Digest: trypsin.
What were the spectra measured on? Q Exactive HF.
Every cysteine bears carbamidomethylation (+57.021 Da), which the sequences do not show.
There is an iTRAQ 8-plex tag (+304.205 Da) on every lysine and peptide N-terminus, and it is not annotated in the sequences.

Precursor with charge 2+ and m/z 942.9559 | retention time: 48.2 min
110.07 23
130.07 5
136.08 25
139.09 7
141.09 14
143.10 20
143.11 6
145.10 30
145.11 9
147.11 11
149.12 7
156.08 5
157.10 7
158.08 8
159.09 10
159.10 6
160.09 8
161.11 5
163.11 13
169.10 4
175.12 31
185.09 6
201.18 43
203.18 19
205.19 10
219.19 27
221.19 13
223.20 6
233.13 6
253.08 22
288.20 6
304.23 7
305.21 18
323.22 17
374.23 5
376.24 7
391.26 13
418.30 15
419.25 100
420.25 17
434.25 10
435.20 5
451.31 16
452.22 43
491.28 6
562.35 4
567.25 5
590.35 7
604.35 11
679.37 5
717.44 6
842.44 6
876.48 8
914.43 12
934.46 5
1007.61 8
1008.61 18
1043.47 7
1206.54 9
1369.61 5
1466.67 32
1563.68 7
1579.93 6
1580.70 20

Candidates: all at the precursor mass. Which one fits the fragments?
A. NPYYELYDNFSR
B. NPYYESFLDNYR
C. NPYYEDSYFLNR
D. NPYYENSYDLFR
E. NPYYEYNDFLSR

Candidate B, NPYYESFLDNYR.

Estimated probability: 0.99
Assignments: 136.08 = imm. Y; 175.12 = y1; 391.26 = a1; 419.25 = b1; 435.20 = y3-NH3; 452.22 = y3; 567.25 = y4; 679.37 = b3; 842.44 = b4; 914.43 = y7; 1043.47 = y8; 1206.54 = y9; 1369.61 = y10; 1466.67 = y11